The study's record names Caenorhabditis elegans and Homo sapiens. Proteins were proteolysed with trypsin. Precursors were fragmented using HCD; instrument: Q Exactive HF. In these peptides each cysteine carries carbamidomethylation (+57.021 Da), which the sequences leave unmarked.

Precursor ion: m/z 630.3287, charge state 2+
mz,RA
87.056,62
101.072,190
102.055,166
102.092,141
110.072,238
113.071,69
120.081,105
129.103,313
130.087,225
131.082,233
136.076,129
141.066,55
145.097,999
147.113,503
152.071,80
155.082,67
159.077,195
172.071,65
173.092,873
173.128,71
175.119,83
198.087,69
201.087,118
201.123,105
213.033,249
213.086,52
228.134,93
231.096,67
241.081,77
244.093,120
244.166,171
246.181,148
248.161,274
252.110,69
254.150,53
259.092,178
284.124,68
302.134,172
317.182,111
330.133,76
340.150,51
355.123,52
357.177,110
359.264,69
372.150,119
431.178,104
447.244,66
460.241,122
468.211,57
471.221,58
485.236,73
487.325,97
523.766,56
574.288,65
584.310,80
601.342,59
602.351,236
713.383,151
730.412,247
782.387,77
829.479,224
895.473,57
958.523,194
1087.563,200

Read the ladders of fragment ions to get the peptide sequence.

Converting the precursor at m/z 630.3287 (2+) to neutral mass gives 1258.643 Da.

The y series goes from the C-terminus, and its starting value is water plus a proton (19.018):
y1 147.113: +128.095 = K
y2 246.181: +99.068 = V
y3 359.264: +113.083 = L/I
y4 487.325: +128.061 = Q
y5 602.351: +115.026 = D
y6 730.412: +128.061 = Q
y7 829.479: +99.067 = V
y8 958.523: +129.044 = E
y9 1087.563: +129.040 = E
Whole peptide (MH+) minus the last y ion: 172.09 = maybe A + T; order not shown

For the b series, read from the N-terminus and start from a proton (1.007):
b2 173.092: +172.085 = maybe A + T; order not shown
b3 302.134: +129.042 = E
b4 431.178: +129.044 = E

What the steps support is [gap 172.085]EEVQDQLVK; they leave the rest open. Mass does not tell L from I, so L stands for either.

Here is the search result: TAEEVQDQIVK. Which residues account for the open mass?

The gap of 172.085 is TA, calculated 172.085.
The whole peptide comes to 1258.640 Da, against 1258.643 measured.

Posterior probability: 99%
Peaks accounted for:
mz,ion
101.072,Q immonium
102.055,E immonium
129.103,y1-H2O
130.087,y1-NH3
145.097,a2
147.113,y1
155.082,b2-H2O
173.092,b2
201.087,int AE
228.134,int VQ
231.096,int EE-CO
241.081,int EE-H2O
244.093,int QD
246.181,y2
259.092,int EE
284.124,b3-H2O
302.134,b3
330.133,int AEE
357.177,int EVQ
359.264,y3
372.150,int QDQ
431.178,b4
471.221,int VQDQ
485.236,int QDQI
487.325,y4
602.351,y5
713.383,y6-NH3
730.412,y6
829.479,y7
958.523,y8
1087.563,y9